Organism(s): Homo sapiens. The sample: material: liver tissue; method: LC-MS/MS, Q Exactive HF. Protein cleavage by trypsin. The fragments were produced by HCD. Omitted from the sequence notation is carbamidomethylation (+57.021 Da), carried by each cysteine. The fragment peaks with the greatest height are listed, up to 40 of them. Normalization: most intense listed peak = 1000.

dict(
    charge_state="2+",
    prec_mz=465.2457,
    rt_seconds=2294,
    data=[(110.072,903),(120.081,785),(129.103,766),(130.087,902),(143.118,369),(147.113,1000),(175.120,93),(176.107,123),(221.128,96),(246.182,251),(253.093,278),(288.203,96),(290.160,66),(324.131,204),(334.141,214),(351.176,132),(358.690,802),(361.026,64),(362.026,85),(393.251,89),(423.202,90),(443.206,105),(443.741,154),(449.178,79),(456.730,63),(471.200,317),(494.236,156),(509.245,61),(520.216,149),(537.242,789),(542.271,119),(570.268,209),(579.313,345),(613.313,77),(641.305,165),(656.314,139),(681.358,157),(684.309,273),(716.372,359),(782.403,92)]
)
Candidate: [Carbamyl]-GIHDAFVK
Assignment confidence: 99%
PTMs: carbamylation on the N-terminus | Molecular formula: C42H64N12O12 | Monoisotopic mass: 928.4767 Da | Matched intensity: 78% | Bond coverage: 5 of 7 | Protein match: Succinate-semialdehyde dehydrogenase, mitochondrial (ALDH5A1, P51649) | Taxon: Homo sapiens | Neutral mass: 928.477 Da | Order taken from the database: G1-I2, D4-A5
Ions assigned: 147.11: y1 | 246.18: y2 | 393.25: y3 | 579.31: y5 | 290.16: y5^2+ | 716.37: y6 | 358.69: y6^2+ | 351.18: b3 | 537.24: b5 | 684.31: b6 | 129.10: y1-H2O | 130.09: y1-NH3 | 509.25: a5 | 656.31: a6 | 456.73: prec-NH3^2+ | 253.09: internal-HD | 324.13: internal-HDA | 334.14: internal-DAF | 471.20: internal-HDAF | 110.07: H immonium | 120.08: F immonium